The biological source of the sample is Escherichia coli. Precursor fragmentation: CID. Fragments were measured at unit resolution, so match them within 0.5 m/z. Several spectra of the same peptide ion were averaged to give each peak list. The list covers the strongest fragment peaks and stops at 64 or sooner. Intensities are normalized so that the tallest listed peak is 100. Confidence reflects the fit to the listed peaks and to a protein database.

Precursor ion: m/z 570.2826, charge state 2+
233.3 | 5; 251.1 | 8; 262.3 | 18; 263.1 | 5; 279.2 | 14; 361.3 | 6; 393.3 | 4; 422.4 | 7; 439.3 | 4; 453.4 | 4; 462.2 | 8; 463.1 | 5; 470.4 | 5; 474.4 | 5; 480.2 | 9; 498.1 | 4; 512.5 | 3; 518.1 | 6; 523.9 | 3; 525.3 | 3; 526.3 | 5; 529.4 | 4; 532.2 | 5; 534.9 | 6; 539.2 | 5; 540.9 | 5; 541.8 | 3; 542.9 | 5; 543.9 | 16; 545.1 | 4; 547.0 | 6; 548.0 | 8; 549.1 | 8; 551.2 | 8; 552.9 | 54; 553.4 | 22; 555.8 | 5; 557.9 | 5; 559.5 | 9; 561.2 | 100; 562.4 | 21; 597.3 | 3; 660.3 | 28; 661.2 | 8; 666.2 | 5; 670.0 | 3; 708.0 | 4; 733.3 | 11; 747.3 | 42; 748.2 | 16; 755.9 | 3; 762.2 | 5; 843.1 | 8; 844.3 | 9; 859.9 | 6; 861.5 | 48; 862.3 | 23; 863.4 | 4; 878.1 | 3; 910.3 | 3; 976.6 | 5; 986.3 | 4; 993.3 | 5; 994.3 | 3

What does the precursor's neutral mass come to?
(m/z − 1.00728) × 2 = 1138.551 Da.

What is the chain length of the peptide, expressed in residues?
Number of residues: 10.

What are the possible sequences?
#1 YDNSVSLVDK (prob. 99%)

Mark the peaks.
m/z 861.5: y8
m/z 747.3: y7
m/z 660.3: y6
m/z 262.3: y2
m/z 748.2: y7 isotope
m/z 279.2: b2
m/z 480.2: b4
m/z 462.2: b4-H2O
m/z 661.2: y6 isotope
m/z 251.1: a2
m/z 361.3: y3
m/z 474.4: y4
m/z 666.2: b6
m/z 393.3: b3